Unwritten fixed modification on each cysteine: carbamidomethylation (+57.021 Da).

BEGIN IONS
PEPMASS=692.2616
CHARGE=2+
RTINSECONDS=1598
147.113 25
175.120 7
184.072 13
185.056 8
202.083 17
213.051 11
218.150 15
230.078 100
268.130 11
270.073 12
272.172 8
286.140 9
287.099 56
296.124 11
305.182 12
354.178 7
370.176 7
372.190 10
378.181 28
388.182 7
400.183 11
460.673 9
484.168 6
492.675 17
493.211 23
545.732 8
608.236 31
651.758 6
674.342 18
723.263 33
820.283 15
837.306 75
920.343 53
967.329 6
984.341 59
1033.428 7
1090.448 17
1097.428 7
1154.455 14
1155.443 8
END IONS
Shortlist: {"NDGLM[Oxidation]NDDDCAK": "confident"}
Modified residues: oxidation on M5
Error: +0.6 ppm
Backbone bonds with an ion: 10 of 11
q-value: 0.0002
Source protein: Multi-binding protein (BmMBP, Q0KKW8)
Protein positions: 139-150
Species: Bombyx mori
Assignments:
mz,ion
147.113,y1
218.150,y2
378.181,y3
493.211,y4
608.236,y5
723.263,y6
837.306,y7
984.341,y8
492.675,y8^2+
1097.428,y9
1154.455,y10
230.078,b2
287.099,b3
400.183,b4
820.283,y7-NH3
920.343,y8-CH4SO
460.673,y8-CH4SO^2+
1033.428,y9-CH4SO
1090.448,y10-CH4SO
213.051,b2-NH3
270.073,b3-NH3
202.083,a2
372.190,a4
286.140,DGL internal

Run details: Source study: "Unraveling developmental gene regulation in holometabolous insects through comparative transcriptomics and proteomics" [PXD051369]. The sample analysed here came from Bombyx mori. The sample: material: whole animal; time: pupa, day 3 post-pupation; stage: pupa. The protease here was trypsin. Mass spectrometer: Orbitrap Exploris 480. Fragmentation method: HCD.